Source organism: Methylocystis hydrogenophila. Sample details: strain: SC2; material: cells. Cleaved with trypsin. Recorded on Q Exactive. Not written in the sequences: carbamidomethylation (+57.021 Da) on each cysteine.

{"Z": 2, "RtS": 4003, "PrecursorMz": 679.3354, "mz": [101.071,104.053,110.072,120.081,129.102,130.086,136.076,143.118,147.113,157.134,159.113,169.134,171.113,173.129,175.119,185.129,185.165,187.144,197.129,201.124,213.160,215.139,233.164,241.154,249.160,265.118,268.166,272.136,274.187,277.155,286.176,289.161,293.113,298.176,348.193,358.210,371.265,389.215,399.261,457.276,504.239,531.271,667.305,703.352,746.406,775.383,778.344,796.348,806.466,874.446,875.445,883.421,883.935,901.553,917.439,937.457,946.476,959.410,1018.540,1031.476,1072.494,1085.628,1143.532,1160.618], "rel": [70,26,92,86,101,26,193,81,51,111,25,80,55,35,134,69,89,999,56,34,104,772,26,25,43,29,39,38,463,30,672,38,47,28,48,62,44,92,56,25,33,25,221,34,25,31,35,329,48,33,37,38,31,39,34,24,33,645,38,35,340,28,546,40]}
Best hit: TLALYEYDDVR
Confidence in the match: 0.99
Also possible: none found
Chemical formula: C61H92N14O21; Theoretical neutral mass: 1356.6561 Da; Precursor error: +0.1 ppm; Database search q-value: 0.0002; Source protein: Glutamate--tRNA ligase (gltX, A0ABX6EJR6); Measured neutral mass: 1356.656 Da
Fragment ions: imm(Y) 136.076, internal LA-CO 157.134, y1+ 175.119, internal LA 185.129, a2+ 187.144, b2-H2O+ 197.129, b2+ 215.139, internal LY-CO 249.160, internal YE-CO 265.118, b3-H2O+ 268.166, y2+ 274.187, internal LY 277.155, b3+ 286.176, internal YE 293.113, internal ALY 348.193, a4+ 371.265, y3+ 389.215, b4+ 399.261, y4+ 504.239, y5+ 667.305, y6-H2O+ 778.344, y6+ 796.348, y7+ 959.410, y8+ 1072.494, y9+ 1143.532